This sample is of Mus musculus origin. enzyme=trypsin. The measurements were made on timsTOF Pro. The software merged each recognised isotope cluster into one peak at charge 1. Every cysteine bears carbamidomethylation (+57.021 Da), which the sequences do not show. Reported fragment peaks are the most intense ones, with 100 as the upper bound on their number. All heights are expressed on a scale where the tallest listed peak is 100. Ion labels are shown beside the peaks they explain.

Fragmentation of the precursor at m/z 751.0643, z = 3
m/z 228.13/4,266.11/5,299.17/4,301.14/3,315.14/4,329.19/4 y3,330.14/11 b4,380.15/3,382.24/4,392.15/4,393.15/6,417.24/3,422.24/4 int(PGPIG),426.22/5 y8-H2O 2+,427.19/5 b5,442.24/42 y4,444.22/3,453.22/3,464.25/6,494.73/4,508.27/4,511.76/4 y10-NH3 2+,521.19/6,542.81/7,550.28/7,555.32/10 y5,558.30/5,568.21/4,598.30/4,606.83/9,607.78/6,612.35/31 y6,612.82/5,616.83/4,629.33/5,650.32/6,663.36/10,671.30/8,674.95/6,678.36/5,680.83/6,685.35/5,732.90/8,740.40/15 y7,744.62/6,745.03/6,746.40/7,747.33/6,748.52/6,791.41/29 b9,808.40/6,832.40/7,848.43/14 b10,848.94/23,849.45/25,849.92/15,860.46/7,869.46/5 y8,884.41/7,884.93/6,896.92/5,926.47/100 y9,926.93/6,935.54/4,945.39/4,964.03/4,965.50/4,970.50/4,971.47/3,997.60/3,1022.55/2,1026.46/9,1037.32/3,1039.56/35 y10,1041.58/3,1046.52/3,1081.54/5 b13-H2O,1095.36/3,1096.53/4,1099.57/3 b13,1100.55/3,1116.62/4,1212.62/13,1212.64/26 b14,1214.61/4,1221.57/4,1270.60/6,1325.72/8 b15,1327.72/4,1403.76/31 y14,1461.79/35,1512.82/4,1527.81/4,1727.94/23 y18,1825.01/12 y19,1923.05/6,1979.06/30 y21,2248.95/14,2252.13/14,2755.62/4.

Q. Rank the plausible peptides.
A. GSQGPPGPIGPPGLIGEQGIP(ox)GPR
Match probability: 0.90

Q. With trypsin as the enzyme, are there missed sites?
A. None were missed.

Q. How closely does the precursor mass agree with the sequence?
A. The expected m/z is 751.0658, making the error -2.0 ppm.

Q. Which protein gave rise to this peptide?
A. Collagen alpha-3(VI) chain (Col6a3, E9PWQ3), residues 2225 to 2248.

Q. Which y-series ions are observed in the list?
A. y3, y4, y5, y6, y7, y8, y9, y10, y14, y18, y19 and y21.